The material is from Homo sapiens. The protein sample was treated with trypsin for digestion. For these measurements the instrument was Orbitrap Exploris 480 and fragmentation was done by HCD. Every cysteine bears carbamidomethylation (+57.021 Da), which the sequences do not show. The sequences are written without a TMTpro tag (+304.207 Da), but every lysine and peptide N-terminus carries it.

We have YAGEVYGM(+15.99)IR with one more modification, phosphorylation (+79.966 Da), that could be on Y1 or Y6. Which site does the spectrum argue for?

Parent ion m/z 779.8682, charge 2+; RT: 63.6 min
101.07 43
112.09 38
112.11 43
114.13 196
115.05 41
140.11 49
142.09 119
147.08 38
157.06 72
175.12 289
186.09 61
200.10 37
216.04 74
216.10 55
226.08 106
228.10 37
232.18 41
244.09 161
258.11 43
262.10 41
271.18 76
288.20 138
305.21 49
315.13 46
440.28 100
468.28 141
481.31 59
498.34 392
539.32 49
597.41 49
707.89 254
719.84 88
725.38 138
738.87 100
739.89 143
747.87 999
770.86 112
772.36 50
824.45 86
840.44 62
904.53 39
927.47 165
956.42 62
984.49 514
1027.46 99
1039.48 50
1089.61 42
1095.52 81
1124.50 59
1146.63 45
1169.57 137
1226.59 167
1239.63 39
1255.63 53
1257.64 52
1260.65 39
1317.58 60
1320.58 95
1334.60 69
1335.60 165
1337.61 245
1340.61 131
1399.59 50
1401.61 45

It is Y6, and not Y1, that fits b1 at 468.28, b4 at 725.38 and b5 at 824.45. The modification sits at Y6, so the peptide is YAGEVY(+79.97)GM(+15.99)IR.

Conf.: confident, 99%
Ions assigned:
112.09 R-NH3 immonium
175.12 y1
216.04 Y(ph) immonium
271.18 y2-NH3
288.20 y2
305.21 cleaved tag
440.28 a1
468.28 b1
539.32 b2
725.38 b4
747.87 p-CH4SO(2+)
770.86 p-H2O(2+)
824.45 b5
956.42 y8-CH4SO
1027.46 y9-CH4SO
1124.50 b7